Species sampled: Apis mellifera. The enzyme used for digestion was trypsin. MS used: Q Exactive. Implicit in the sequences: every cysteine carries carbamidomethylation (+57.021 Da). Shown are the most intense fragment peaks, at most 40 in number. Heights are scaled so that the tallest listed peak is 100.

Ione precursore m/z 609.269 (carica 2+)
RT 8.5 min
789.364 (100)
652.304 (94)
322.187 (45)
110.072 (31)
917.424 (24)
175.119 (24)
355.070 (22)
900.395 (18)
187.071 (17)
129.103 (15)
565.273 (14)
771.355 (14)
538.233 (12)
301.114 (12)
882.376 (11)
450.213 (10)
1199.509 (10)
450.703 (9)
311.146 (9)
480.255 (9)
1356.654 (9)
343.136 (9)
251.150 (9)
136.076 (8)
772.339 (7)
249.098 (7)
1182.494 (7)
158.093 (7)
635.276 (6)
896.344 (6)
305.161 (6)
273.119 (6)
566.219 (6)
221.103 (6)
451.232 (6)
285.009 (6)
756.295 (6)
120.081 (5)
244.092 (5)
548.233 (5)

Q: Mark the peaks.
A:
y1 +R: 175.12
y2 +F: 322.19
y3 +E: 451.23
y4 +N: 565.27
y5 +S: 652.30
y6 +H: 789.36
y7 +Q: 917.42
b4: 301.11
b9: 896.34
y1-NH3: 158.09
y2-NH3: 305.16
y5-NH3: 635.28
y6-H2O: 771.36
y6-NH3: 772.34
y7-NH3: 900.40
y7-H2O++: 450.21
y7-NH3++: 450.70
a4: 273.12
internal GE: 187.07
internal NE: 244.09
H immonium: 110.07
F immonium: 120.08

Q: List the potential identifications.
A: GGGEQHSNEFR [almost certain]

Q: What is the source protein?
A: Probable maleylacetoacetate isomerase 2 (411088, A0A7M7IFE2), residues 42 to 52.

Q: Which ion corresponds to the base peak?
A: Ion y6 is the peak at m/z 789.364: the last 6 residues (HSNEFR), charge 1+.

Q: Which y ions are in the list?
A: y1, y2, y3, y4, y5, y6 and y7.

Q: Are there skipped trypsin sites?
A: The peptide contains none.